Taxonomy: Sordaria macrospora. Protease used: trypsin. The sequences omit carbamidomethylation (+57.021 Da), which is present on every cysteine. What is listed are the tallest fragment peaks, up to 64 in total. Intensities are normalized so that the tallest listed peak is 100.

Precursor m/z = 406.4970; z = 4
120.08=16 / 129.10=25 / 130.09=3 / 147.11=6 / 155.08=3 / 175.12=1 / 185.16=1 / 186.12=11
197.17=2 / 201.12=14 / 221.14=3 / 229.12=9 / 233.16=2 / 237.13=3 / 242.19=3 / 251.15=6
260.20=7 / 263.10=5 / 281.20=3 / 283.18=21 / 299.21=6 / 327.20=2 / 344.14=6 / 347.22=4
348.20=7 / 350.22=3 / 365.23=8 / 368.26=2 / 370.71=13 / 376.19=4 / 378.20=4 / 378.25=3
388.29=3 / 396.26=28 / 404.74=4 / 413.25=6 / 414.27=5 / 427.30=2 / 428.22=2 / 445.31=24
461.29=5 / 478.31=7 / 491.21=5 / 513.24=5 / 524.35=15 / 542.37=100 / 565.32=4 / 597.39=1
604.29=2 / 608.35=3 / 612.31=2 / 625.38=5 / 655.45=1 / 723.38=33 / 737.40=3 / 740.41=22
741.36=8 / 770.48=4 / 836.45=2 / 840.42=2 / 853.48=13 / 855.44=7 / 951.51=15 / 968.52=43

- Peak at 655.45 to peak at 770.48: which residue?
  A residue mass of 115.03, that of aspartate (D), matches the observed gap of 115.03.

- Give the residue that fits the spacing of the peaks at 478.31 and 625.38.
  Gap 147.07: phenylalanine (F), residue mass 147.07.

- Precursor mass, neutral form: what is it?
  Using (m/z − 1.00728) × 4, the mass is 1621.959 Da.

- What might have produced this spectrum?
  1. KVHLFDIDIPGKIK, probability 99%

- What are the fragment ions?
  129.10 [y_1-H2O], 130.09 [y_1-NH3], 147.11 [y_1], 155.08 [internal PG], 186.12 [internal GK], 201.12 [internal DI-CO], 229.12 [internal DI], 237.13 [internal VH], 242.19 [y_2-H2O], 251.15 [internal HL], 260.20 [y_2], 263.10 [internal FD], 283.18 [internal PGK], 299.21 [internal GKI], 344.14 [internal DID], 347.22 [b_3-H2O], 348.20 [b_3-NH3], 350.22 [internal VHL], 365.23 [b_3], 370.71 [b_6^2+], 376.19 [internal LFD], 388.29 [y_3], 396.26 [internal IPGK], 427.30 [y_4-H2O], 445.31 [y_4], 461.29 [b_4-NH3], 478.31 [b_4], 513.24 [internal HLFD], 542.37 [y_5], 597.39 [a_5], 608.35 [b_5-NH3], 625.38 [b_5], 655.45 [y_6], 723.38 [b_6-NH3], 740.41 [b_6], 770.48 [y_7], 853.48 [b_7], 968.52 [b_8]

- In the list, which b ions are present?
  b3, b4, b5, b6, b7 and b8.

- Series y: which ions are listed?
  y1, y2, y3, y4, y5, y6 and y7.

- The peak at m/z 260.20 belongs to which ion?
  m/z 260.20 is identified as y_2, representing the last 2 residues (IK), charge 1+.

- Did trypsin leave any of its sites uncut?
  2 missed, following K1 and K12.